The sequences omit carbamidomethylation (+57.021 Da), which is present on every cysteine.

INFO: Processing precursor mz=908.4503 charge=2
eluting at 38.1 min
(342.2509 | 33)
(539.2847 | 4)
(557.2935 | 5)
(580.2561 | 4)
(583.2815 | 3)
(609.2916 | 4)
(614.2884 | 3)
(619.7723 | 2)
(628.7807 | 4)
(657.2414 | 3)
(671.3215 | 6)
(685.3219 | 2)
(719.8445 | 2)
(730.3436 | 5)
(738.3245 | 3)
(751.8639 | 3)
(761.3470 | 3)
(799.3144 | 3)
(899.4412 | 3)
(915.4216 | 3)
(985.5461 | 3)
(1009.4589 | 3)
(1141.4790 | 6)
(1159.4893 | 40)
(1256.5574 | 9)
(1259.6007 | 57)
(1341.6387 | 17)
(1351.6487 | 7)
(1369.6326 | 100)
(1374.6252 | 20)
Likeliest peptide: EALKDPGDFLFSDFSK
Estimated confidence: 90%
Calculated mass: 1814.8727 Da; Stretches of unproven order: E1-L3, P6-L10, F11-K16
Peak identities:
- 539.2847: b5-H2O+
- 557.2935: b5+
- 730.3436: y6+
- 751.8639: y13++
- 899.4412: precursor-H2O++
- 1259.6007: y11+
- 1374.6252: y12+

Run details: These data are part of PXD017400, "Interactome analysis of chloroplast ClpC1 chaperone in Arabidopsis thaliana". Organism: Arabidopsis thaliana. Sample details: material: rosette leaf, StrepTactin affinity eluate. Peptides were produced with trypsin as the protease. Data were collected on Q Exactive.